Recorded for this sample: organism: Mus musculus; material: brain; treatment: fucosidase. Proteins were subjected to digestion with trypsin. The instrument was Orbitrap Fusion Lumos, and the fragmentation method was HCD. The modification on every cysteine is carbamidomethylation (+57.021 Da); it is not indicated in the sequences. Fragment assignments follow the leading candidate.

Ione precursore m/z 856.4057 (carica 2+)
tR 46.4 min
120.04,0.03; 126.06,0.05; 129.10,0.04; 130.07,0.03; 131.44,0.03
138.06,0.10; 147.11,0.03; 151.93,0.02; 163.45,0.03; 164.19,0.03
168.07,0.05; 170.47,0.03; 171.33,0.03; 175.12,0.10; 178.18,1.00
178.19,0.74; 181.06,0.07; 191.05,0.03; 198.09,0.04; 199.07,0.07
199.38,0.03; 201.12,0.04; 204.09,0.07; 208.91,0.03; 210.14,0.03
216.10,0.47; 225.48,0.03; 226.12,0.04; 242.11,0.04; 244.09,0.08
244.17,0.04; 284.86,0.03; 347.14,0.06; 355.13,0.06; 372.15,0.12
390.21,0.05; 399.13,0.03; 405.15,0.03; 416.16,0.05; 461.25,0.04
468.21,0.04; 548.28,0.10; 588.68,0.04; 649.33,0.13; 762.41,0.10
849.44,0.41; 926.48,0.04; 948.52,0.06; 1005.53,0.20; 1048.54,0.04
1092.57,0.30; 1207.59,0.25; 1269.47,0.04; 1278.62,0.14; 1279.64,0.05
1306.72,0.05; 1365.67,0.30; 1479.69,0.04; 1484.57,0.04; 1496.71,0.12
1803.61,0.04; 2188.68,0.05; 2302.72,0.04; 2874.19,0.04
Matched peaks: 175.12: y1, 198.09: b2-H2O, 199.07: b2-NH3, 201.12: int. SL, 216.10: b2, 347.14: b3, 390.21: y3, 405.15: int. MSAD, 416.16: b4-H2O, 461.25: y4, 548.28: y5, 649.33: y6, 762.41: y7, 849.44: y8, 948.52: y9, 1005.53: y10, 1092.57: y11, 1207.59: y12, 1365.67: y14, 1479.69: y15-NH3, 1496.71: y15
Likeliest peptide: SQMSADSGVSLTSASQR - 0.99
Modified residues: none | Elemental formula: C66H114N22O29S | Explained intensity: 45% | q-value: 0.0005 | Source protein: MAP kinase-activating death domain protein (Madd, Q80U28) | Location: 1156-1172 | Taxon: Mus musculus | Neutral mass: 1710.797 Da | Order taken from the database: S1-Q2, S4-A5, S15-Q16